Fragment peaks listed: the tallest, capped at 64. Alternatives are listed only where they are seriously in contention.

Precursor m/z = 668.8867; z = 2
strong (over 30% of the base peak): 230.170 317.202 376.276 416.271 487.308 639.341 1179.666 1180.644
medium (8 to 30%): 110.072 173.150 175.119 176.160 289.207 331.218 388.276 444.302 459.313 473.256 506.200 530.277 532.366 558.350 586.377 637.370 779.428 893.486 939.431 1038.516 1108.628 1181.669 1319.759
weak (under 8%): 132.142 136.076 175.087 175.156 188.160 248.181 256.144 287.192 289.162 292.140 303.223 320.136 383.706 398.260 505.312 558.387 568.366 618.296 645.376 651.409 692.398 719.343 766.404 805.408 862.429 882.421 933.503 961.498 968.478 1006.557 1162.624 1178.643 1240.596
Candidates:
- (tmt)-TLNSC(cam)GVK(tmt), probability 99%
Calculated mass: 1335.7586 Da; Intensity explained: 27%; Bonds covered: 7 of 7; Protein match: Succinate--CoA ligase [ADP-forming] subunit alpha (sucD, P66866); Position in protein: 265-272; Organism: Staphylococcus aureus
Interpreted peaks: {"cleaved tag": 230.170, "a1": 303.223, "b1": 331.218, "y1": 376.276, "b2": 444.302, "y3": 532.366, "b3": 558.350, "b4": 645.376, "y4": 692.398, "y5": 779.428, "b5": 805.408, "b6": 862.429, "a7": 933.503, "b7": 961.498, "y7": 1006.557}

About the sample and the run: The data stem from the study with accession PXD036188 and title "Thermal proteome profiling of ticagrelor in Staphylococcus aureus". Biological source: Staphylococcus aureus. Recorded for this sample: tmt mix: ticagrelor doses and temperatures (2D thermal proteome profiling). The protease here was trypsin. Measured on Q Exactive.